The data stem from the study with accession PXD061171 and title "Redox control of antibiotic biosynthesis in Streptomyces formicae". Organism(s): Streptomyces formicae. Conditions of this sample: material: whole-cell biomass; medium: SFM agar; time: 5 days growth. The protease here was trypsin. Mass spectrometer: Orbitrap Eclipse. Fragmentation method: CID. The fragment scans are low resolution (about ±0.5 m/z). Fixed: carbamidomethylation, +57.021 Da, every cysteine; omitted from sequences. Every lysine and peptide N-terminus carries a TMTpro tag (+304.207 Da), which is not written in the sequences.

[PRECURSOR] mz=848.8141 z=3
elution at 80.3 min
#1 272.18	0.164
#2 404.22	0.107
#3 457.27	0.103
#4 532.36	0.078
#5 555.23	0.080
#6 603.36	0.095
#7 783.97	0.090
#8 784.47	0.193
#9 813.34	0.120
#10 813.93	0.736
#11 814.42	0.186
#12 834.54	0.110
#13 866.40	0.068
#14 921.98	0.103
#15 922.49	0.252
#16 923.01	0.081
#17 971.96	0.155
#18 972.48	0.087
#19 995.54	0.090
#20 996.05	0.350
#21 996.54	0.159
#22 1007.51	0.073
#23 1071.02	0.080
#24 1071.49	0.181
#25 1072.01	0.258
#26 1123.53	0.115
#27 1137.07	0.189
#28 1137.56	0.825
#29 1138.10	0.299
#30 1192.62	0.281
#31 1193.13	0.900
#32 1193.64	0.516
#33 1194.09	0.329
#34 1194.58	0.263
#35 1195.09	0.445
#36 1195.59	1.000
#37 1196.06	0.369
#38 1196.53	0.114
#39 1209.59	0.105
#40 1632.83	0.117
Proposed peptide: VQAPGRPILTTQLYFPGEPR (0.90)
Theoretical neutral mass: 2543.4185 Da; Share of listed intensity explained: 27%; Source protein: Catechol 1,2-dioxygenase 1 (KY5_0202c, A0A291Q0H8); Location: 174-193; Protein's organism: Streptomyces formicae; Stretches of unproven order: P4-R6, P7-I8, L9-Q12, L13-Y14, P16-E18, P19-R20
Peak labels: 272.18 y2, 404.22 b1, 457.27 b6^2+, 532.36 b2, 555.23 y5, 603.36 b3, 783.97 b12^2+, 922.49 b14^2+, 971.96 y17^2+, 996.05 b15^2+, 1007.51 y18^2+, 1071.49 y19^2+, 1123.53 b8, 1137.56 b18^2+